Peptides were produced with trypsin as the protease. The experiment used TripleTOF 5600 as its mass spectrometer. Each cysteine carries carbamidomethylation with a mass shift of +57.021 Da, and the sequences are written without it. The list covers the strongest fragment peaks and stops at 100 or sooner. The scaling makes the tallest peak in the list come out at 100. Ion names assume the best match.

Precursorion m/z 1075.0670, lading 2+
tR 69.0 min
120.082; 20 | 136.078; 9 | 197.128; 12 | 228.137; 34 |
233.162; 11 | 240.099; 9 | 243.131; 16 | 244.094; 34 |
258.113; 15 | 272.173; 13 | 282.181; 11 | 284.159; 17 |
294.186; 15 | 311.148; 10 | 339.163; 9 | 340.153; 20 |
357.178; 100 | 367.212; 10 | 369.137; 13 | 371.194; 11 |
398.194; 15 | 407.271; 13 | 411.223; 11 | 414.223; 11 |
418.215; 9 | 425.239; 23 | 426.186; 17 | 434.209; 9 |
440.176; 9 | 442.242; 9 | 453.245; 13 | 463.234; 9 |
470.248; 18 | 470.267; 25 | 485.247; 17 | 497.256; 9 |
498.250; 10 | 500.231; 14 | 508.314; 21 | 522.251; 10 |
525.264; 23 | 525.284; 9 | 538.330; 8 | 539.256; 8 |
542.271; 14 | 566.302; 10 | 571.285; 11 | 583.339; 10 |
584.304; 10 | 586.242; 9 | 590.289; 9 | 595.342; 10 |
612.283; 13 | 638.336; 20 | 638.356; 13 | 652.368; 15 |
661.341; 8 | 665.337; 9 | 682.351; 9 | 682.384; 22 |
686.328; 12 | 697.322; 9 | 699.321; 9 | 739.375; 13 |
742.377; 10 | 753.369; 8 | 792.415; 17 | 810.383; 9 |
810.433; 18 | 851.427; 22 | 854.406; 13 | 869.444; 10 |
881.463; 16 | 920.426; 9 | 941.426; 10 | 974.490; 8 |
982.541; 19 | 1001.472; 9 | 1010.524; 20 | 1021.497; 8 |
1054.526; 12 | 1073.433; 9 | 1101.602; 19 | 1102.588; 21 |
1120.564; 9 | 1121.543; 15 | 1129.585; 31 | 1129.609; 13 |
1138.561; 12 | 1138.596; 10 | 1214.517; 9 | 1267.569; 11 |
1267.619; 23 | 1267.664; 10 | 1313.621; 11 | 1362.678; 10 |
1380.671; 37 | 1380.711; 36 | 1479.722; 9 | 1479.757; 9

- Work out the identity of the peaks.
  294.19 y2; 407.27 y3; 508.31 y4; 595.34 y5; 682.38 y6; 810.43 y7; 881.46 y8; 1010.52 y9; 1138.56 y10; 1267.62 y11; 1380.71 y12; 1479.76 y13; 228.14 b2; 357.18 b3; 470.27 b4; 583.34 b5; 665.34 y6-NH3; 792.42 y7-H2O; 497.26 y9-NH3++; 1120.56 y10-H2O; 1121.54 y10-NH3; 1362.68 y12-H2O; 682.35 y12-NH3++; 339.16 b3-H2O; 340.15 b3-NH3; 652.37 b6-H2O; 371.19 internal-LEQ; 120.08 imm F

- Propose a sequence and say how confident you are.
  {"INEILSVLEQEAQSSTLFK": "99%"}